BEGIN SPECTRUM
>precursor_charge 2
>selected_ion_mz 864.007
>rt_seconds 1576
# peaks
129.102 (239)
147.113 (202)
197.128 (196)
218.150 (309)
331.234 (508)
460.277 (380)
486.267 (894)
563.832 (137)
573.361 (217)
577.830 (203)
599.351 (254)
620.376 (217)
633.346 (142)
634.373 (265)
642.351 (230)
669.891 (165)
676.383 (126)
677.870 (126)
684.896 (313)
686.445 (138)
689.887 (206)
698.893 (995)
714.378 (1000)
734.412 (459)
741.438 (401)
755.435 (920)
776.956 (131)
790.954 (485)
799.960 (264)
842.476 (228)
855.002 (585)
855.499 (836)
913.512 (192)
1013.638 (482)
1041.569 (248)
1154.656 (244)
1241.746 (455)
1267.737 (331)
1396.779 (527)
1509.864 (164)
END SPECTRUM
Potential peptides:
* RLTDLDKAQLLEIAK 99%
Mods: none | Chemical formula: C76H135N21O24 | Taxon: Homo sapiens | Neutral mass: 1725.999 Da | Residues the ladder does not order: R1-D4
Interpreted peaks:
129.102 → y1-18
147.113 → y1
218.150 → y2
331.234 → y3
460.277 → y4
486.267 → b4
573.361 → y5
577.830 → b10^2
599.351 → b5
634.373 → b11^2
669.891 → y12-18^2
686.445 → y6
689.887 → b12-18^2
698.893 → b12^2
714.378 → b6
755.435 → b13^2
776.956 → y14-18^2
790.954 → b14^2
842.476 → b7
855.002 → prec-18^2
855.499 → prec-17^2
913.512 → b8
1013.638 → y9
1041.569 → b9
1154.656 → b10
1241.746 → y11
1267.737 → b11
1396.779 → b12
1509.864 → b13

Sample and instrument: Material from Homo sapiens was analysed. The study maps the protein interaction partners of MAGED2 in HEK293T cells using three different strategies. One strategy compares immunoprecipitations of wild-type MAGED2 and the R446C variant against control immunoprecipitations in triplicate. Conditions of this sample: strain: HEK293T; material: cells; treatment: control immunoprecipitation. Digestion was done with trypsin. Spectra were acquired by HCD fragmentation.